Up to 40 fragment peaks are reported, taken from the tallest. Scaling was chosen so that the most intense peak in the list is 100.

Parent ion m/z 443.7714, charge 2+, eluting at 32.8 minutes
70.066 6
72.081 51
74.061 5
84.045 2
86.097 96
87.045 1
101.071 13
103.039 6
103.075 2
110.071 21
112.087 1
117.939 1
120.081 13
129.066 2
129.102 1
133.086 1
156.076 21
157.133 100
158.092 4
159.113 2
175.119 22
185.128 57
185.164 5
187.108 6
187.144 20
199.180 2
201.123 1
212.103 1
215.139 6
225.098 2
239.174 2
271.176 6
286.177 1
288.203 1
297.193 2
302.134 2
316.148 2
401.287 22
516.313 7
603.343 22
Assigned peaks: y1 175.119, y2 288.203, y3 401.287, y4 516.313, y5 603.343, b2 185.128, y1-NH3 158.092, y2-NH3 271.176, a2 157.133, int. VS-CO 159.113, int. VS 187.108, int. VSD 302.134, int. SDI 316.148, imm. V 72.081, imm. L/I 86.097, imm. R-NH3 112.087
Putative peptide: ALVSDILR
Estimated probability: 99%
Chemical formula: C39H71N11O12
Share of listed intensity explained: 74%
Bond coverage: 6 of 7
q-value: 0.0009
Measured neutral mass: 885.528 Da
Stretches of unproven order: A1-L2

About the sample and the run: The peptides result from digestion with trypsin. The instrument was Q Exactive.